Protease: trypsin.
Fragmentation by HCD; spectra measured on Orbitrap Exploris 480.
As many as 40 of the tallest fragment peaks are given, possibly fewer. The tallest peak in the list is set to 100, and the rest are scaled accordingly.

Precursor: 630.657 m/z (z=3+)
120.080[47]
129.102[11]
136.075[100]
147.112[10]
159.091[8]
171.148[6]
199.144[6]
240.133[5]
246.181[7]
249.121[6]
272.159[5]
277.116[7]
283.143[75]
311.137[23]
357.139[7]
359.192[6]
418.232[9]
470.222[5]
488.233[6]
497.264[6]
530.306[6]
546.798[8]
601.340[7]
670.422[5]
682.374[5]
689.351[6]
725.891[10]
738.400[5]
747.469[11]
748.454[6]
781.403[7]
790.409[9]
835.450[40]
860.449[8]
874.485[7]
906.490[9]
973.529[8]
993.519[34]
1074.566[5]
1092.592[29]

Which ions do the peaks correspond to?
136.075,immonium Y
283.143,a2
120.080,immonium F
835.450,y7
993.519,y9
1092.592,y10
311.137,b2
129.102,y1-H2O
725.891,y14++
147.112,y1
906.490,y8
790.409,y15++
418.232,y7++
546.798,y10++
601.340,y5
277.116,internal-FE
781.403,y15-H2O++
246.181,y2
530.306,y4
249.121,internal-FE-CO
689.351,internal-PHAFHV
359.192,internal-STGI
497.264,y9++
682.374,y13++
272.159,internal-TGI
738.400,y6
1074.566,y10-H2O

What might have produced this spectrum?
#1 YFESTGIVSAPHAFHVK: 0.99

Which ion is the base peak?
m/z 136.075: immonium Y, the immonium ion of tyrosine.

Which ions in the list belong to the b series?
b2.

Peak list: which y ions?
y1, y2, y4, y5, y6, y7, y8, y9, y10, y13, y14 and y15.